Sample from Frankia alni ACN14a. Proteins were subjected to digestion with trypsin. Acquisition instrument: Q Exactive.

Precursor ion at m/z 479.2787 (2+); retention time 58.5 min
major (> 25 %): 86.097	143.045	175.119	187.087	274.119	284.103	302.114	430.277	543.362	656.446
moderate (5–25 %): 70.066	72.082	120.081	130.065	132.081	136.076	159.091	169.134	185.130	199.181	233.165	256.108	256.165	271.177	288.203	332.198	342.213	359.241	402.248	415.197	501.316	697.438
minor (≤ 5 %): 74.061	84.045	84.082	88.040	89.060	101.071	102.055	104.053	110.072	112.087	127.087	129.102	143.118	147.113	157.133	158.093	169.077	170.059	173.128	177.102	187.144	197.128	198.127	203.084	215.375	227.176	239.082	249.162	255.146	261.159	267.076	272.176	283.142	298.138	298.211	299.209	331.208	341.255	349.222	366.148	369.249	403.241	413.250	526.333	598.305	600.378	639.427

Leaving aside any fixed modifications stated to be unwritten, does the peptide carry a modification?
The answer is no.

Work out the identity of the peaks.
y1 +R 175.119 | y2 +L 288.203 | y3 +A 359.241 | y4 +A 430.277 | y5 +L 543.362 | y6 +L 656.446 | b2 +DW 302.114 | b3 +L 415.197 | y1-NH3 158.093 | y2-NH3 271.177 | y3-NH3 342.213 | y4-NH3 413.250 | y5-NH3 526.333 | b2-H2O 284.103 | a1 88.040 | a2 274.119 | int LA-CO 157.133 | int LA 185.130 | int LL-CO 199.181 | int LL 227.176 | int LAA 256.165 | int LLA 298.211 | int LLAA 369.249 | L/I immonium 86.097 | R-NH3 immonium 112.087 | W immonium 159.091

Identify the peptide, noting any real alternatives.
DWLLAALR
Estimated confidence: secure, 99%

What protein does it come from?
Homoserine dehydrogenase (hom, Q0RD95), residues 85 to 92.